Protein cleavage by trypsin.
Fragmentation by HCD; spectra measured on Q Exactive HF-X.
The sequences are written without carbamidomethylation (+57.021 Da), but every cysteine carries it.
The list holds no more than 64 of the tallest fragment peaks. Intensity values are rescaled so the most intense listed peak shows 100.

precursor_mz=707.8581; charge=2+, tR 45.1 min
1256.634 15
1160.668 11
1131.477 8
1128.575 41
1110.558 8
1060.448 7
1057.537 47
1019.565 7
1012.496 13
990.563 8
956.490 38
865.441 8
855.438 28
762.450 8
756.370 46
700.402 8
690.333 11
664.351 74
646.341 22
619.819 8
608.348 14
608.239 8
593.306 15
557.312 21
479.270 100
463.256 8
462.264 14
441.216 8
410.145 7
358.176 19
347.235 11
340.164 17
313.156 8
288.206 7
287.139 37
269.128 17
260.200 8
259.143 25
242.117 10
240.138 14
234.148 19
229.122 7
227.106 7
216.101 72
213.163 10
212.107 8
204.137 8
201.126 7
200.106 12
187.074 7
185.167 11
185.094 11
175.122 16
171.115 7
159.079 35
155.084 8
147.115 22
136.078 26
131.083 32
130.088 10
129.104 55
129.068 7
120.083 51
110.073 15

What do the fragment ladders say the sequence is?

The precursor at m/z 707.8581 with charge 2+ has a neutral mass of 1413.702 Da.

From a start of water plus a proton (19.018), the y ions read from the C-terminal end:
y1 147.115: +128.097 = K
y2 234.148: +87.033 = S
y3 347.235: +113.087 = L/I
y4 462.264: +115.029 = D
y5 593.306: +131.042 = M
y6 756.370: +163.064 = Y
y7 855.438: +99.068 = V
y8 956.490: +101.052 = T
y9 1057.537: +101.047 = T
y10 1128.575: +71.038 = A
y(n) 1256.634: +128.059 = tentatively Q, or A + G, order unknown
The whole peptide (MH+) lies 158.07 above the last y ion, matching tentatively A + S, or G + T, order unknown

Reading the b ions from the N-terminus, with a proton (1.007) as the start:
b2 159.079: +158.072 = tentatively A + S, or G + T, order unknown
b3 216.101: +57.022 = G
b4 287.139: +71.038 = A
b5 358.176: +71.037 = A

So far the sequence reads <158.072>GAATTVYMDLSK, with masses in place of the unread parts. Any L could be I.

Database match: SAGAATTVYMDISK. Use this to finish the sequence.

- SA: calculated 158.069, observed 158.072
Its calculated mass is 1413.681 Da, and the precursor gives 1413.702.

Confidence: confident, 99%
Ion assignments: 147.115 y1, 234.148 y2, 347.235 y3, 462.264 y4, 593.306 y5, 756.370 y6, 855.438 y7, 956.490 y8, 1057.537 y9, 1128.575 y10, 1256.634 y12, 159.079 b2, 216.101 b3, 287.139 b4, 358.176 b5, 129.104 y1-H2O, 130.088 y1-NH3, 1110.558 y10-H2O, 619.819 y12-H2O²⁺, 269.128 b4-H2O, 340.164 b5-H2O, 441.216 b6-H2O, 131.083 a2, 259.143 a4, 129.068 internal-AG, 200.106 internal-AGA, 201.126 internal-TV, 229.122 internal-DI, 410.145 internal-YMD, 136.078 Imm-Y